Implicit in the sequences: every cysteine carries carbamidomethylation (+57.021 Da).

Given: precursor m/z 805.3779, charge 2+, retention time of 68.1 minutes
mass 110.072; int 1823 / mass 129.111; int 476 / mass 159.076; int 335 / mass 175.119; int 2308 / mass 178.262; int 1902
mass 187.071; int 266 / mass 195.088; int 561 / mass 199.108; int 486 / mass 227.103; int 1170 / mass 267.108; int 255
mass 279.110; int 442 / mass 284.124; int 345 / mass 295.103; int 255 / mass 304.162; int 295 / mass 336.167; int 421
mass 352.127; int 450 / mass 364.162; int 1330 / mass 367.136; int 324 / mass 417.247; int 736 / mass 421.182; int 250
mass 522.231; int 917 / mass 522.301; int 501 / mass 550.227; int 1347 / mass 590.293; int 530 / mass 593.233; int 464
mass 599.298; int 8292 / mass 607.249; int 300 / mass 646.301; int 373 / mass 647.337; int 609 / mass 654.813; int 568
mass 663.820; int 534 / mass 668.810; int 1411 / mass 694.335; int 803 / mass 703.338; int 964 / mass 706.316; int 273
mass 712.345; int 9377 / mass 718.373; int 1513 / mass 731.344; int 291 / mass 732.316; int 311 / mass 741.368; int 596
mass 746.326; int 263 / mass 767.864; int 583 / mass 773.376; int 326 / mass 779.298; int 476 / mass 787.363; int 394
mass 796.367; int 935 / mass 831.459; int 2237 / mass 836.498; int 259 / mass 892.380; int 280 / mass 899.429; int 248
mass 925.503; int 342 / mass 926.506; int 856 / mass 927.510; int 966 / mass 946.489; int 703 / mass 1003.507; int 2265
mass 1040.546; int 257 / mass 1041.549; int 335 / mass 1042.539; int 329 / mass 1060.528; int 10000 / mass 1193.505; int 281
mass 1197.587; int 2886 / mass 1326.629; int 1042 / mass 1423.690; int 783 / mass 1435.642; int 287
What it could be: {"GEPEHGGDIATELER": "99%"}
Molecular formula: C66H104N20O27
Monoisotopic mass: 1608.7380 Da
Mass error: +2.0 ppm
Species: Rhizobium etli
Precursor neutral mass: 1608.741 Da
Order not fixed by the main ion series: G1-E2, T11-E12
Annotated peaks:
mass 110.072; int 1823; id H immonium / mass 129.111; int 476; id ? / mass 159.076; int 335; id a2 / mass 175.119; int 2308; id y1 / mass 178.262; int 1902; id ?
mass 187.071; int 266; id b2 / mass 195.088; int 561; id internal HG / mass 199.108; int 486; id internal EP-CO / mass 227.103; int 1170; id internal EP / mass 267.108; int 255; id internal EH
mass 279.110; int 442; id ? / mass 284.124; int 345; id b3 / mass 295.103; int 255; id ? / mass 304.162; int 295; id y2 / mass 336.167; int 421; id ?
mass 352.127; int 450; id ? / mass 364.162; int 1330; id internal PEH / mass 367.136; int 324; id internal HGGD / mass 417.247; int 736; id y3 / mass 421.182; int 250; id internal PEHG
mass 522.231; int 917; id a5 / mass 522.301; int 501; id ? / mass 550.227; int 1347; id b5 / mass 590.293; int 530; id y11-H2O(2+) / mass 593.233; int 464; id internal PEHGGD
mass 599.298; int 8292; id y11(2+) / mass 607.249; int 300; id b6 / mass 646.301; int 373; id ? / mass 647.337; int 609; id y5 / mass 654.813; int 568; id y12-H2O(2+)
mass 663.820; int 534; id y12(2+) / mass 668.810; int 1411; id ? / mass 694.335; int 803; id ? / mass 703.338; int 964; id y13-H2O(2+) / mass 706.316; int 273; id ?
mass 712.345; int 9377; id y13(2+) / mass 718.373; int 1513; id y6 / mass 731.344; int 291; id ? / mass 732.316; int 311; id ? / mass 741.368; int 596; id ?
mass 746.326; int 263; id ? / mass 767.864; int 583; id y14-H2O(2+) / mass 773.376; int 326; id ? / mass 779.298; int 476; id b8 / mass 787.363; int 394; id ?
mass 796.367; int 935; id precursor-H2O(2+) / mass 831.459; int 2237; id y7 / mass 836.498; int 259; id ? / mass 892.380; int 280; id b9 / mass 899.429; int 248; id ?
mass 925.503; int 342; id ? / mass 926.506; int 856; id ? / mass 927.510; int 966; id ? / mass 946.489; int 703; id y8 / mass 1003.507; int 2265; id y9
mass 1040.546; int 257; id ? / mass 1041.549; int 335; id ? / mass 1042.539; int 329; id ? / mass 1060.528; int 10000; id y10 / mass 1193.505; int 281; id b12
mass 1197.587; int 2886; id y11 / mass 1326.629; int 1042; id y12 / mass 1423.690; int 783; id y13 / mass 1435.642; int 287; id b14

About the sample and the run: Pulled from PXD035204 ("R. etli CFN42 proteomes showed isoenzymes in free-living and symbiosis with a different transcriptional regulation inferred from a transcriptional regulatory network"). Organism of origin: Rhizobium etli CFN 42. Experimental condition: strain: CFN42; material: free-living cells; setting: free-living culture; time: 6 h growth; medium: minimal medium with ammonium chloride and succinate. Digest: trypsin. Spectra were acquired by HCD fragmentation; the instrument was LTQ.